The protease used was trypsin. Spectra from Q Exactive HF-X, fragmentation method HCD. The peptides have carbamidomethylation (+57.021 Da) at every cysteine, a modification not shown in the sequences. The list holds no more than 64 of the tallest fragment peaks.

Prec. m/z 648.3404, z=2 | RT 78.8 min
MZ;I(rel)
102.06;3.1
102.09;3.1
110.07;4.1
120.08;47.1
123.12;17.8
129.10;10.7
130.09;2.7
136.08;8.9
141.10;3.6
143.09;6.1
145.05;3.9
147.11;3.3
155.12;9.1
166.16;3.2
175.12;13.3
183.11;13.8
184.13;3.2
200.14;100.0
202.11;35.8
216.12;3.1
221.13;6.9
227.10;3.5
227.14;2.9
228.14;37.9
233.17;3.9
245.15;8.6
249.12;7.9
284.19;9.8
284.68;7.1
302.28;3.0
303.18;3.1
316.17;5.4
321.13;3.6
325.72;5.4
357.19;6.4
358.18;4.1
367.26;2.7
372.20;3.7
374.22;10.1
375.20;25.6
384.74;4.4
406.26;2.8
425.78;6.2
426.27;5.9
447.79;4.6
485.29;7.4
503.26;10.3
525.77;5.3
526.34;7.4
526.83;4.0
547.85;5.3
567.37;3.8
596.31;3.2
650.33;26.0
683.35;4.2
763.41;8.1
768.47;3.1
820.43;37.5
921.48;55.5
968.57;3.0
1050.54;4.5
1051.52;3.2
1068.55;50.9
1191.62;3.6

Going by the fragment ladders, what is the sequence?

The precursor sits at m/z 648.3404 with charge 2+, so the neutral mass is 1294.666 Da.

y series (read from the C-terminus; start 19.018, water plus a proton):
y1 175.12: +156.10 = R
y2 303.18: +128.06 = Q
y3 374.22: +71.04 = A
y4 503.26: +129.04 = E
y5 650.33: +147.07 = F
y6 763.41: +113.08 = L/I
y7 820.43: +57.02 = G
y8 921.48: +101.05 = T
y9 1068.55: +147.07 = F
Remainder from the last y ion to MH+: 227.12 = maybe A + R, or L/I + N, or Q + V; order not shown

Starting from a proton (1.007), the b series reads from the N-terminus:
b2 228.14: +227.13 = maybe A + R, or L/I + N, or Q + V; order not shown
b3 375.20: +147.06 = F

What the steps support is {227.13}FTGLFEAQR; they leave the rest open. L is written for L/I.

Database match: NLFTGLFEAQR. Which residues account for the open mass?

NL weighs 227.127, for the gap of 227.13.
Its calculated mass is 1294.667 Da, and the precursor gives 1294.666.

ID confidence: near certain, 99%
Fragment ions:
175.12 y1
303.18 y2
374.22 y3
503.26 y4
650.33 y5
763.41 y6
820.43 y7
921.48 y8
1068.55 y9
228.14 b2
375.20 b3
1050.54 y9-18
1051.52 y9-17
525.77 y9-18^2+
357.19 b3-18
358.18 b3-17
200.14 a2
221.13 FT-28 internal
249.12 FT internal
102.06 immonium E
120.08 immonium F